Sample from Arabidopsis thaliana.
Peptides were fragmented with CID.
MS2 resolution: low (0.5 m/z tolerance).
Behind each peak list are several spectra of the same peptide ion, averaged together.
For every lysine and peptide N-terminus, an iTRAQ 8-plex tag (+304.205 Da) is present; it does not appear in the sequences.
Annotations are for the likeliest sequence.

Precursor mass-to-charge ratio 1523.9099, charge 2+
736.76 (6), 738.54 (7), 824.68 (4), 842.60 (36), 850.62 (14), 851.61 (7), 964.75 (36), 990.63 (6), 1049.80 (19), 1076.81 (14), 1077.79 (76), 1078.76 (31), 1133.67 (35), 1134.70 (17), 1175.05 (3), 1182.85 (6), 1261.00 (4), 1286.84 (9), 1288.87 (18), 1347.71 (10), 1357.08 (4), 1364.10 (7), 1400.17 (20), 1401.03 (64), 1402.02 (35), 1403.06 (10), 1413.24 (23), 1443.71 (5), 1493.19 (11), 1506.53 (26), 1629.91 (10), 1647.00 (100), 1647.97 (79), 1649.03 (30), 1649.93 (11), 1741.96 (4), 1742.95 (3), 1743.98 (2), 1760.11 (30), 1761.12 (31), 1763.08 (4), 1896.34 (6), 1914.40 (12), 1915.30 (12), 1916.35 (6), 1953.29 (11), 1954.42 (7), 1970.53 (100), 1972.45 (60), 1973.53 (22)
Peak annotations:
ion	m/z
y7	842.60
y9	1076.81
y10	1133.67
y12	1347.71
y15	1647.00
y16	1760.11
b2	850.62
b3	964.75
b4	1077.79
b5	1175.05
b7	1401.03
b12	1914.40
y15-NH3	1629.91
y16-H2O	1741.96
b12-H2O	1896.34
b13-H2O	1953.29
a4	1049.80
b2+i	851.61
b4+i	1078.76
y10+i	1134.70
b7+i	1402.02
y15+i	1647.97
y16+i	1761.12
b12+i	1915.30
Top hit: KLNLPILPTTTIGSFPQTVELR
Reliability: fairly high, 90%
Molecular formula: C126[13C]14H236N34[15N]2O38
Monoisotopic mass: 3045.8052 Da
Share of listed intensity explained: 63%
Bond coverage: 10 of 21
Order taken from the database: K1-L2, P8-T10, T11-I12, S14-F15, P16-R22